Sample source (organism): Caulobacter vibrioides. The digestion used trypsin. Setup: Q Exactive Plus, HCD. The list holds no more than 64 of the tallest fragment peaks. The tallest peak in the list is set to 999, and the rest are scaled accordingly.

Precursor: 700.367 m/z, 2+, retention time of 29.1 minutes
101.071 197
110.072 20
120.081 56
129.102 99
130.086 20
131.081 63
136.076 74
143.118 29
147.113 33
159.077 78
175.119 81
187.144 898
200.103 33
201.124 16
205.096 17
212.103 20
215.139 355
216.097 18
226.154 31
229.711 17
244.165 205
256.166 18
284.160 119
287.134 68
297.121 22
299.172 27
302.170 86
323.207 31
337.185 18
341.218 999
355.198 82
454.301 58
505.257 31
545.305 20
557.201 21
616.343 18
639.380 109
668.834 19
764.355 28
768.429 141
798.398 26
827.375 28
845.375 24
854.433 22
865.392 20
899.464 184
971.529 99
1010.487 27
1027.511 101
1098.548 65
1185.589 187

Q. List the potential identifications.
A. TLSAQMEGQLPPK, 0.99

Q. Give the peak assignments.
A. imm(Q) 101.071, y1-H2O 129.102, y1-NH3 130.086, internal-SA-CO 131.081, y1 147.113, internal-SA 159.077, a2 187.144, internal-AQ 200.103, internal-LS 201.124, b2 215.139, y2-H2O 226.154, y2 244.165, b3-H2O 284.160, internal-SAQ 287.134, internal-GQL 299.172, b3 302.170, y3-H2O 323.207, y3 341.218, b4-H2O 355.198, y4 454.301, y9-H2O^2 505.257, y6 639.380, y7 768.429, y8 899.464, y9-NH3 1010.487, y11 1185.589

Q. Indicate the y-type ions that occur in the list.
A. y1, y2, y3, y4, y6, y7, y8 and y11.

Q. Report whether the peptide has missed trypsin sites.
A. None present.

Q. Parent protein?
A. Peptidase, M16 family (CCNA_02721, A0A0H3CCX1), residues 222 to 234.

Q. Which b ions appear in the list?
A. b2 and b3.